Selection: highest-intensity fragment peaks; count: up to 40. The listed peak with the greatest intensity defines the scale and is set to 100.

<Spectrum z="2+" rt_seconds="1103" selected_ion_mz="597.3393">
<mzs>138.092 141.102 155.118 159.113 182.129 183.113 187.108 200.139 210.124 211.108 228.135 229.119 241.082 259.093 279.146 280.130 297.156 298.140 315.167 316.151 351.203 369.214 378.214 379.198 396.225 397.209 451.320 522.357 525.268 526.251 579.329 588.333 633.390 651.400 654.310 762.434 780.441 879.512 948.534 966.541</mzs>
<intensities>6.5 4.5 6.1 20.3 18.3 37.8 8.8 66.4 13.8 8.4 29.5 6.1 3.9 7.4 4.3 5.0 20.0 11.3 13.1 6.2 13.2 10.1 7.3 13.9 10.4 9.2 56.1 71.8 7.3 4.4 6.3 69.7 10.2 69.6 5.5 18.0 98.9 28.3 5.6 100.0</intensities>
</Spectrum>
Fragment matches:
y1 +K[TMTpro]: 451.320
y2 +A: 522.357
y3 +E: 651.400
y4 +E: 780.441
y5 +V: 879.512
y6 +S: 966.541
b2 +QV: 228.135
b3 +S: 315.167
y3-H2O: 633.390
y4-H2O: 762.434
y6-H2O: 948.534
b2-H2O: 210.124
b2-NH3: 211.108
b3-H2O: 297.156
b3-NH3: 298.140
b4-H2O: 396.225
b4-NH3: 397.209
b5-H2O: 525.268
b5-NH3: 526.251
b6-H2O: 654.310
a2: 200.139
parent-H2O++: 588.333
int(VS-CO): 159.113
int(VS): 187.108
int(VE): 229.119
int(EE-H2O): 241.082
int(EE): 259.093
int(SVE): 316.151
Sequence: QVSVEEAK[TMTpro]
Posterior probability: 0.99
Other candidates: none close
Precursor mass error: +1.4 ppm | Share of listed intensity explained: 85% | Backbone bonds with an ion: 6 of 7 | Stretches of unproven order: Q1-V2

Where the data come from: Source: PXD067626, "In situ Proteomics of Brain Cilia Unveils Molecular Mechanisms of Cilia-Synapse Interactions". Sample origin: Mus musculus. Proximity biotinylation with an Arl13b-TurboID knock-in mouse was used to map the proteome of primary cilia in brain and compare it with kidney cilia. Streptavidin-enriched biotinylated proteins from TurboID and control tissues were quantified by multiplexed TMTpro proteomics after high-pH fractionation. Experimental condition: extract: streptavidin-enriched biotinylated proteins; fraction: fraction 1. Enzyme: trypsin. Fragmentation was carried out by HCD.